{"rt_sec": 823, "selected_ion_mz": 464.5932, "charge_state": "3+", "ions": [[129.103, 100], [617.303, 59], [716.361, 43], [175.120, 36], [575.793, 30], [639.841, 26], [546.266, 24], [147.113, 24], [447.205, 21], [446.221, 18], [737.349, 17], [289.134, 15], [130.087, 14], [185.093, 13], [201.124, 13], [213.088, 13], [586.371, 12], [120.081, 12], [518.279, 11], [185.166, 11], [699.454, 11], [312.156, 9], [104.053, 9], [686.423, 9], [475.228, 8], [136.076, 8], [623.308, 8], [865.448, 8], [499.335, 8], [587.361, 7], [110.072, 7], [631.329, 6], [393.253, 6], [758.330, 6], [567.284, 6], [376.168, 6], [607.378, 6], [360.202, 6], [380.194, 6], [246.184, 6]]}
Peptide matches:
  LKDGLKNDDFVK (0.99)
PTMs: none; Formula: C62H102N16O20; Mass error: +8.7 ppm; Share of listed intensity explained: 43%; Bonds covered: 9 of 11; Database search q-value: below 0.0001; Species: Methanococcus maripaludis; Measured neutral mass: 1390.758 Da
Fragment assignments: 147.113: y1 | 246.184: y2 | 393.253: y3 | 623.308: y5 | 312.156: y5²⁺ | 737.349: y6 | 865.448: y7 | 518.279: y9²⁺ | 575.793: y10²⁺ | 639.841: y11²⁺ | 129.103: y1-H2O | 130.087: y1-NH3 | 567.284: y10-NH3²⁺ | 631.329: y11-NH3²⁺ | 120.081: immonium F

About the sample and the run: Species in the dataset: Nitratidesulfovibrio vulgaris str. Hildenborough and Methanococcus maripaludis S2. Sample details: material: whole cells; medium: CCMA medium, anaerobic, 37 °C; time: stationary phase. Protease: trypsin. Acquired on Orbitrap Exploris 480 with HCD.